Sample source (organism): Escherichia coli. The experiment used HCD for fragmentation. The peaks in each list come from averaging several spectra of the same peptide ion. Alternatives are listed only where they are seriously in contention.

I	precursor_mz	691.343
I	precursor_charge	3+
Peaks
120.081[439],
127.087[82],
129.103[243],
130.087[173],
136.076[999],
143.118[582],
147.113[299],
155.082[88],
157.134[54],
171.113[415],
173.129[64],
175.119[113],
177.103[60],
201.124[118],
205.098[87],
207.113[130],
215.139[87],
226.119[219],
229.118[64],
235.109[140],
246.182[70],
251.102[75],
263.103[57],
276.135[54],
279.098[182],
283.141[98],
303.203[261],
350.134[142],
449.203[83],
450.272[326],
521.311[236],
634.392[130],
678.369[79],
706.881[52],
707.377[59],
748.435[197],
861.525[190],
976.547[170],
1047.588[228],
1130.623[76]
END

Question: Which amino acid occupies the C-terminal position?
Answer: Residue: lysine (K).

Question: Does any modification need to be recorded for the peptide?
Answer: Yes - oxidation on M9.

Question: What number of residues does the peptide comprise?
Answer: The peptide has 19 residues.

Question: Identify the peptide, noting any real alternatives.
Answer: VAYDFGPQM[+15.9949]ADLNLAFGVK [confident, 99%]

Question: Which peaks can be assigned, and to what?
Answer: {"y1 +K": 147.113, "y2 +V": 246.182, "y3 +G": 303.203, "y4 +F": 450.272, "y5 +A": 521.311, "y6 +L": 634.392, "y7 +N": 748.435, "y8 +L": 861.525, "y9 +D": 976.547, "y10 +A": 1047.588, "b2 +VA": 171.113, "b4 +YD": 449.203, "y1-H2O": 129.103, "y1-NH3": 130.087, "y11-CH4SO": 1130.623, "a2": 143.118, "internal-GP-CO": 127.087, "internal-GP": 155.082, "internal-FG-CO": 177.103, "internal-DL-CO": 201.124, "internal-FG": 205.098, "internal-AY-CO": 207.113, "internal-PQ": 226.119, "internal-DL": 229.118, "internal-AY": 235.109, "internal-YD-CO": 251.102, "internal-DF": 263.103, "internal-AFG": 276.135, "internal-YD": 279.098, "internal-GPQ": 283.141, "internal-AYD": 350.134, "imm(F)": 120.081, "imm(Y)": 136.076}

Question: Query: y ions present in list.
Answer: y1, y2, y3, y4, y5, y6, y7, y8, y9 and y10.

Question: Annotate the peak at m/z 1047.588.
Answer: m/z 1047.588, ion y10, the last 10 residues (ADLNLAFGVK), charge 1+.

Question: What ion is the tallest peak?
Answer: Assignment for m/z 136.076: imm(Y), i.e. the immonium ion of tyrosine.